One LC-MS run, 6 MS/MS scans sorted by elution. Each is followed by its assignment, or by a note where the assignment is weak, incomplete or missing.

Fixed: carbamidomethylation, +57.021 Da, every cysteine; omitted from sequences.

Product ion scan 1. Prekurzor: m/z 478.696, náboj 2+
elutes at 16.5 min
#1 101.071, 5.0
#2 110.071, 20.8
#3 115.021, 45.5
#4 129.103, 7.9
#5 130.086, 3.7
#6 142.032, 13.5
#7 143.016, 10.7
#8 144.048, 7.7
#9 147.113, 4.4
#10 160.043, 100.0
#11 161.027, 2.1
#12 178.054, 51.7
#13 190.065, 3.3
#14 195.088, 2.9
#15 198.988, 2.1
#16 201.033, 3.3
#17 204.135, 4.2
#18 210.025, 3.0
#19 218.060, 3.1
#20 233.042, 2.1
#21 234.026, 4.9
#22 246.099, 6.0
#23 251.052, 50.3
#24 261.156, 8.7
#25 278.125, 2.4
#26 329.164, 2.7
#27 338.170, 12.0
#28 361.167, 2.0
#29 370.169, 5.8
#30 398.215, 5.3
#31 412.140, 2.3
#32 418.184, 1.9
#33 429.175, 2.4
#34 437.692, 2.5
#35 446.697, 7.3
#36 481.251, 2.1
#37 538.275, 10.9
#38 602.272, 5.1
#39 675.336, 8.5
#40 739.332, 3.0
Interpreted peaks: 147.11 y1, 204.14 y2, 261.16 y3, 398.22 y4, 602.27 y6, 739.33 y7, 370.17 y7²⁺, 218.06 b2, 412.14 b4, 129.10 y1-H2O, 130.09 y1-NH3, 481.25 y5-CH4SO, 538.28 y6-CH4SO, 675.34 y7-CH4SO, 338.17 y7-CH4SO²⁺, 190.07 a2, 446.70 prec-CH4SO²⁺, 110.07 H immonium
Call: GCHGM(ox)HGGK
Posterior probability: 0.98
Bonds covered: 7 of 8
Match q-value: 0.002

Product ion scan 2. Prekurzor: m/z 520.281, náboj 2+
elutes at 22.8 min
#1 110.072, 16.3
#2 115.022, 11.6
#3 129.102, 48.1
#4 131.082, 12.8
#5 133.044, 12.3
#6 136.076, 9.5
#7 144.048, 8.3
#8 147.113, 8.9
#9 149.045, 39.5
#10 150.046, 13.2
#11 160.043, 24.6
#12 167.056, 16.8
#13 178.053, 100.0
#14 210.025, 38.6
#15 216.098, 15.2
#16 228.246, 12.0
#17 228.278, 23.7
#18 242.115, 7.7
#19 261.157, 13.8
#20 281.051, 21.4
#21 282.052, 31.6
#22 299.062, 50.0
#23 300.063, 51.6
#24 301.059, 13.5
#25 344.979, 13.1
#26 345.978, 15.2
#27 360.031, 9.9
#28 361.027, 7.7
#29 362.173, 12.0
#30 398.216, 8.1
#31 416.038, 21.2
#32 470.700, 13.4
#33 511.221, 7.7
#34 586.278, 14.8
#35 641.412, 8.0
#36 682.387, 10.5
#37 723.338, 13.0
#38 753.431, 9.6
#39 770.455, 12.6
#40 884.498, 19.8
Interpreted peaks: -
Call: no confident match

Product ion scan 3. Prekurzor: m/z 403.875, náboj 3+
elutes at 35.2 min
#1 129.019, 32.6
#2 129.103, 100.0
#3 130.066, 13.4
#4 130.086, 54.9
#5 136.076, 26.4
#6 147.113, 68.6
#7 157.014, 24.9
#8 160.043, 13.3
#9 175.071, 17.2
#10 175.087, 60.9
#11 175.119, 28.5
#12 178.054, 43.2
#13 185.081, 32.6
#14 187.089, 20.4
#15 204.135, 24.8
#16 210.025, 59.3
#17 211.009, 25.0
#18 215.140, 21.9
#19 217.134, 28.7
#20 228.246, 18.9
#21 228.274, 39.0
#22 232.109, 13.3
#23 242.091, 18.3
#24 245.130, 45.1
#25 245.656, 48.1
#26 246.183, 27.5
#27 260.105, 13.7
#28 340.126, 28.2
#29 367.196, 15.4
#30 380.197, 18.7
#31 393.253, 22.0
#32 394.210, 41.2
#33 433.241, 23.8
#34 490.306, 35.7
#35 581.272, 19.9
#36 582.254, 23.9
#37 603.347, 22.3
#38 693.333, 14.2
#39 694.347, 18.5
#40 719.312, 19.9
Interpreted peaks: 147.11 y1, 246.18 y2, 393.25 y3, 490.31 y4, 245.66 y4²⁺, 340.13 b3, 582.25 b5, 719.31 b6, 129.10 y1-H2O, 130.09 y1-NH3, 175.07 a2, 380.20 internal HLE
Call: DSHLEHPFVK with an M+1 precursor
Posterior probability: 0.99
Bonds covered: 6 of 9
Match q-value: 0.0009

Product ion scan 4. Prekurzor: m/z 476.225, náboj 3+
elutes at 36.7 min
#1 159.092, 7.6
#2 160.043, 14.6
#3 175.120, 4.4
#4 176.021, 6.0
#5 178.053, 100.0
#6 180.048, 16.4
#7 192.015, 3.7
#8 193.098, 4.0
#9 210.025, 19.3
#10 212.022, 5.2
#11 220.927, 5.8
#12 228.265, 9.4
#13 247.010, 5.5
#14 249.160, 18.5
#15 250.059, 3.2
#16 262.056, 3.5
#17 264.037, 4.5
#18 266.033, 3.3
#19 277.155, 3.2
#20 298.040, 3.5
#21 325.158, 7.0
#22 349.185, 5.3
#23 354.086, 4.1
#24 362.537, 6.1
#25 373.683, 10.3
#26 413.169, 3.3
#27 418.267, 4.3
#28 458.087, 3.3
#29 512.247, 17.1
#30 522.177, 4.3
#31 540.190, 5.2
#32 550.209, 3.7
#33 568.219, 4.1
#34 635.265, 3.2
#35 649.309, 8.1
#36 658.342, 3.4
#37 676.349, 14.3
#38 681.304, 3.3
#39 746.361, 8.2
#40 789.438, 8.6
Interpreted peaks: 175.12 y1, 349.19 y3, 512.25 y4, 649.31 y5, 325.16 y5²⁺, 746.36 y6, 373.68 y6²⁺, 568.22 b5, 681.30 b6, 550.21 b5-H2O
Call: M(ox)D(-h2o)HVSIPHYSSR
Posterior probability: 0.45
Other contenders: M(ox)DHVS(-h2o)IPHYSSR (confidence 0.40); other (confidence 0.15)
The site of the modification is ambiguous.

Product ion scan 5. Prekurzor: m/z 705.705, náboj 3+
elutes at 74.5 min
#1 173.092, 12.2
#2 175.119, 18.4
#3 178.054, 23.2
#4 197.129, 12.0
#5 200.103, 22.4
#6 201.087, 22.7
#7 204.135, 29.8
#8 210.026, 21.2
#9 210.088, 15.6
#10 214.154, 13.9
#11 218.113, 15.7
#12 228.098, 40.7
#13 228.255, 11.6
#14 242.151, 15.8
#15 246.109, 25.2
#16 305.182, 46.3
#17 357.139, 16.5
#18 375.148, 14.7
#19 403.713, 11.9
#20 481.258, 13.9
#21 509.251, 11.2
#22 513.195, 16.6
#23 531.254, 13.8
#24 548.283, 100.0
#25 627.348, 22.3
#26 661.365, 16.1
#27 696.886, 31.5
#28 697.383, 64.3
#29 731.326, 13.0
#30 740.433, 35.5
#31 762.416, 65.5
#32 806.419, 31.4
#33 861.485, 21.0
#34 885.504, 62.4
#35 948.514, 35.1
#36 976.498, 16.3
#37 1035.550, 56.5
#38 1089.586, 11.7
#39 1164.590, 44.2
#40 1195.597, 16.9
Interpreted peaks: 806.42 y6, 403.71 y6²⁺, 627.35 b5, 740.43 b6, 1195.60 b11, 948.51 b8-H2O
Call: RLVEELPEDGGLPVYHYK with an M+1 precursor
Posterior probability: 0.60
Other contenders: other (confidence 0.40)

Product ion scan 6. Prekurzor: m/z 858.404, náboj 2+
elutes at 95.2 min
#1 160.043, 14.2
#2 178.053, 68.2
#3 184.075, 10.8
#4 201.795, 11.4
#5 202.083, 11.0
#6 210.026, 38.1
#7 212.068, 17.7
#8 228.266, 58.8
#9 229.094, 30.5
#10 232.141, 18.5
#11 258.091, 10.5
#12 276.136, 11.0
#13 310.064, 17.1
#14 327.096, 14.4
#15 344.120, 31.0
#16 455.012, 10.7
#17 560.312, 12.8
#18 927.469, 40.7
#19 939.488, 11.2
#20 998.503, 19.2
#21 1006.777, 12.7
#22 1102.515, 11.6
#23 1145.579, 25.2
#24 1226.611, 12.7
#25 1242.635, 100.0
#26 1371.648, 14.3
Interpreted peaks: 232.14 y2, 560.31 y5, 927.47 y8, 998.50 y9, 1145.58 y10, 1242.64 y11, 1371.65 y12, 229.09 b2, 344.12 b3, 212.07 b2-NH3, 327.10 b3-NH3, 276.14 internal FAG
Call: NNDEPFAGYFSQIGR with an M+1 precursor
Posterior probability: 0.90
Bonds covered: 8 of 14
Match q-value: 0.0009

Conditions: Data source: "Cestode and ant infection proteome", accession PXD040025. This sample is of Temnothorax nylanderi origin. The study asks how the cestode Anomotaenia brevis changes its ant intermediate host Temnothorax nylanderi, which lives longer and changes behaviour and colour when infected. Haemolymph proteomes of infected ants and uninfected ants were compared to find parasite-secreted proteins and shifts in host proteins. Cleavage enzyme: trypsin. The instrument was Q Exactive HF, and the fragmentation method was HCD.